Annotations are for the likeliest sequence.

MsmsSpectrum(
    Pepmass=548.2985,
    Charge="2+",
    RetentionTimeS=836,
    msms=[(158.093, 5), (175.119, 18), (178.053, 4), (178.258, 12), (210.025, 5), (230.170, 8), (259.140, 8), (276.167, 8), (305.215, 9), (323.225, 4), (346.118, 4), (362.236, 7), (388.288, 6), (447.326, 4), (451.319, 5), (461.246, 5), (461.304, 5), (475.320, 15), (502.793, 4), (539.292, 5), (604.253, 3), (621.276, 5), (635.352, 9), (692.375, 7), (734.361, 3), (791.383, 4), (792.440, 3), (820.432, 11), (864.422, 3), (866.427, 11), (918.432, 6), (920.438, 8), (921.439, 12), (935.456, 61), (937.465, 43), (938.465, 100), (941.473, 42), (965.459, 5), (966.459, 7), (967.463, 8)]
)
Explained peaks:
- y1, 175.119
- y2, 276.167
- y4, 461.246
- y5, 621.276
- y6, 734.361
- b1, 362.236
- b2, 475.320
- b3, 635.352
- b4, 692.375
- b5, 820.432
- y1-NH3, 158.093
- y2-NH3, 259.140
- y5-NH3, 604.253
- a2, 447.326
- a5, 792.440
- precursor-H2O++, 539.292
- int. C[+57.0215]GQ, 346.118
- intact tag, 305.215
Peptide matches:
1) [+304.2071]-GIC[+57.0215]GQTR, probability 99%
Mods: a TMTpro tag on the N-terminus and carbamidomethylation on C3
Molecular formula: C38[13C]7H79N13[15N]2O14S
Monoisotopic mass: 1094.5827 Da
Intensity explained: 26%
Backbone bonds with an ion: 6 of 6
Order not shown by the fragments: none

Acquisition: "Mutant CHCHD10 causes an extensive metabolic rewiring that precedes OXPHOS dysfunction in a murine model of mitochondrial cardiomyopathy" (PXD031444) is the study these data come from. This one is from Mus musculus. Sample conditions: material: heart. Peptides were generated by digestion with trypsin. Data were collected with HCD fragmentation on Orbitrap Fusion Lumos.